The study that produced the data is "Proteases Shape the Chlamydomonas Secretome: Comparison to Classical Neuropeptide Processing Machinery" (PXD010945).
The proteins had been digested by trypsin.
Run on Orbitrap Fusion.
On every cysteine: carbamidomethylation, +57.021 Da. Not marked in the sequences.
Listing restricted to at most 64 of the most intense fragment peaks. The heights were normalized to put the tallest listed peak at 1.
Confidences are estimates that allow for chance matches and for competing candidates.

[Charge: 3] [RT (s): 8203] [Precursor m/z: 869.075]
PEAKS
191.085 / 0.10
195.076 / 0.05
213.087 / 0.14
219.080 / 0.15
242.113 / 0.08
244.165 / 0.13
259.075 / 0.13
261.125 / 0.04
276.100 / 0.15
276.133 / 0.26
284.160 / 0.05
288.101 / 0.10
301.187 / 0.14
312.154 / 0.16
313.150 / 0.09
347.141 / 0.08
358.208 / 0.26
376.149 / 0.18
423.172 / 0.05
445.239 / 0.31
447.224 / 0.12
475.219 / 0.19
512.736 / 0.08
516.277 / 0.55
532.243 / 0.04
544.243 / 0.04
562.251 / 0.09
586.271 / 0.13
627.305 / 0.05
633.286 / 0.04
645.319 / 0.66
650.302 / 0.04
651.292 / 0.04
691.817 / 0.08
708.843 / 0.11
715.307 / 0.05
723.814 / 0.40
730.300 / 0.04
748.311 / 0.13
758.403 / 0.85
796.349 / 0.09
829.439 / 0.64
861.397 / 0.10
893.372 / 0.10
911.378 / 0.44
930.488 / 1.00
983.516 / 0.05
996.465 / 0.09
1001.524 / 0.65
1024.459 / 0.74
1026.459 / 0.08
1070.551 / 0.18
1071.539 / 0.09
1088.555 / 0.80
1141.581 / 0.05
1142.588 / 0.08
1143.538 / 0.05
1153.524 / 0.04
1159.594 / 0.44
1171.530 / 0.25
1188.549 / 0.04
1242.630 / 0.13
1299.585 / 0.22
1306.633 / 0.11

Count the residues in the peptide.
The peptide is 25 residues long.

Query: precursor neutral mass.
Using (m/z − 1.00728) × 3, the mass is 2604.203 Da.

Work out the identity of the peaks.
244.17 y2+ | 301.19 y3+ | 358.21 y4+ | 445.24 y5+ | 516.28 y6+ | 645.32 y7+ | 758.40 y8+ | 829.44 y9+ | 930.49 y10+ | 1001.52 y11+ | 1088.56 y12+ | 1159.59 y13+ | 1306.63 y14+ | 261.13 b2+ | 376.15 b3+ | 475.22 b4+ | 562.25 b5+ | 796.35 b7+ | 911.38 b8+ | 1024.46 b9+ | 1171.53 b10+ | 1299.59 b11+ | 284.16 y3-NH3+ | 627.31 y7-H2O+ | 983.52 y11-H2O+ | 1070.55 y12-H2O+ | 1071.54 y12-NH3+ | 1141.58 y13-H2O+ | 1242.63 y14-CH4SO+ | 708.84 y15-H2O++ | 544.24 b5-H2O+ | 893.37 b8-H2O+ | 1153.52 b10-H2O+ | 447.22 a4+ | 996.47 a9+ | 1143.54 a10+ | 191.09 internal-M[Oxidation]A-CO | 213.09 internal-PD | 219.08 internal-M[Oxidation]A | 276.10 internal-QM[Oxidation] | 276.13 internal-FQ | 312.15 internal-PDV | 347.14 internal-QM[Oxidation]A | 423.17 internal-FQM[Oxidation] | 633.29 internal-PDVSYA

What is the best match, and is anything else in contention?
YPDVSYADLFQM[Oxidation]ASATAIEASGGPK
P(correct): 0.98
Also possible: none found

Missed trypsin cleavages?
There are none.

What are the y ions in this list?
y2, y3, y4, y5, y6, y7, y8, y9, y10, y11, y12, y13 and y14.

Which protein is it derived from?
L-ascorbate peroxidase (apx1, O49822), residues 112 to 136.

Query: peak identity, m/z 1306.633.
The identity of the m/z 1306.633 peak is y14+: the last 14 residues (MASATAIEASGGPK), charge 1+.